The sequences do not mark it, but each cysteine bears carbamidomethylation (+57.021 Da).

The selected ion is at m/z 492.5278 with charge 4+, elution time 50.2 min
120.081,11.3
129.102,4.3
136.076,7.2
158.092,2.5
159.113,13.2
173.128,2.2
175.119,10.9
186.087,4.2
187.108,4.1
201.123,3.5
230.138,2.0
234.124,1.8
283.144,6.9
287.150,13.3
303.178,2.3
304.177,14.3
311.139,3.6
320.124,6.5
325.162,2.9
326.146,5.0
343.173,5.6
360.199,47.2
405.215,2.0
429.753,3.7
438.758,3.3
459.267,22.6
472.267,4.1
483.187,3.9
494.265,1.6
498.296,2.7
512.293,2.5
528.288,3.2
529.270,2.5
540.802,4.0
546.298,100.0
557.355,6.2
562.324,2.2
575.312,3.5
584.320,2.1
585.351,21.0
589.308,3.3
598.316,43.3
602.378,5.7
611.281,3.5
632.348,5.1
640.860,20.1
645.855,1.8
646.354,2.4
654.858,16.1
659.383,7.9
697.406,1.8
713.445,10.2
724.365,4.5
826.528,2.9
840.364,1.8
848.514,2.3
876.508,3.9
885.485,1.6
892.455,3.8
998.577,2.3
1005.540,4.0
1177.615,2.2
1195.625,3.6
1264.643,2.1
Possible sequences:
- FRPAIKYFGDIISVGQR [99%]
Mods: none
Elemental formula: C92H143N25O23
Calculated mass: 1966.0789 Da
Precursor error: +1.6 ppm
Matched intensity: 83%
Order not fixed by the main ion series: F1-R2, P3-A4
Peak annotations:
| m/z | ion |
|---|---|
| 546.298 | y5 |
| 360.199 | y3 |
| 598.316 | b10^2 |
| 459.267 | y4 |
| 585.351 | b5 |
| 654.858 | b11^2 |
| 304.177 | b2 |
| 287.150 | b2-NH3 |
| 159.113 | internal SV-CO |
| 120.081 | Imm-F |
| 175.119 | y1 |
| 713.445 | b6 |
| 659.383 | y6 |
| 136.076 | Imm-Y |
| 283.144 | internal YF-CO |
| 320.124 | internal FGD |
| 557.355 | a5 |
| 343.173 | y3-NH3 |
| 186.087 | internal GQ |
| 472.267 | b4 |
| 187.108 | internal SV |
| 540.802 | b9^2 |
| 876.508 | b7 |
| 483.187 | internal YFGD |
| 429.753 | b7-H2O^2 |
| 1195.625 | b10 |
| 311.139 | internal YF |
| 201.123 | internal IS |
| 589.308 | b10-H2O^2 |
| 438.758 | b7^2 |
| 528.288 | y5-H2O |
| 529.270 | y5-NH3 |
| 158.092 | y1-NH3 |
| 512.293 | b8^2 |
| 646.354 | b11-H2O^2 M+1 |
| 303.178 | y2 |
| 848.514 | a7 |
| 173.128 | internal IS-CO |
| 1177.615 | b10-H2O |
| 230.138 | y4^2 |
| 645.855 | b11-H2O^2 |

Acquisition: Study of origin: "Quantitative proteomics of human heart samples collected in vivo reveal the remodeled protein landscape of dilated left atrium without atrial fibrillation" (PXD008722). The sample was sourced from Homo sapiens. Recorded for this sample: material: right atrium biopsy; clinical group: mitral valve regurgitation; fraction: 7. Enzymatic digestion was performed using trypsin. Tandem mass spectra were obtained on Q Exactive by means of HCD fragmentation.